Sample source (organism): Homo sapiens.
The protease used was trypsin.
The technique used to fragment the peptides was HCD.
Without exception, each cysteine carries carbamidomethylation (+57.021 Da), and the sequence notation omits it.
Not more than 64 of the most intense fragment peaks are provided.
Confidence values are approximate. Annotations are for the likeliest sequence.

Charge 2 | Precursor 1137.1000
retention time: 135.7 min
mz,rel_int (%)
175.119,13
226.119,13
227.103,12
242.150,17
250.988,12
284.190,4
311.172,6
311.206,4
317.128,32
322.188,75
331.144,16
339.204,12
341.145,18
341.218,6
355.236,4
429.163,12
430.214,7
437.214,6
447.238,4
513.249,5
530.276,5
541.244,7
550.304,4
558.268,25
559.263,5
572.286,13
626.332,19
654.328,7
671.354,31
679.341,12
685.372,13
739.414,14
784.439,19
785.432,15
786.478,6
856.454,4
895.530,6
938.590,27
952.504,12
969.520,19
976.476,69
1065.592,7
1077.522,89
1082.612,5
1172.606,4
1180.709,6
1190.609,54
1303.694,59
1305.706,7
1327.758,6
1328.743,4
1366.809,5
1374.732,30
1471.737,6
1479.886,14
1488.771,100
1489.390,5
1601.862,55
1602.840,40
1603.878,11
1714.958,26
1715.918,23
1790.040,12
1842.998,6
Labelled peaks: 175.119 y1; 242.150 int LQ; 317.128 b3; 322.188 y2; 331.144 int GCL; 341.218 int LIN; 355.236 int LQL; 430.214 b4; 437.214 y3; 530.276 a5; 541.244 b5-NH3; 550.304 y4; 558.268 b5; 654.328 b6-NH3; 671.354 b6; 679.341 y5; 784.439 b7; 952.504 b9-NH3; 969.520 b9; 976.476 y8; 1077.522 y9; 1082.612 b10; 1172.606 y10-H2O; 1190.609 y10; 1303.694 y11; 1374.732 y12; 1471.737 y13-NH3; 1488.771 y13; 1601.862 y14; 1714.958 y15; 1842.998 y16
Call: VGCLQLINALITPAEELDFR at M+1, highly likely, 90%
Modified residues: only the fixed ones; Calculated monoisotopic mass: 2271.1933 Da; Bond coverage: 15 of 19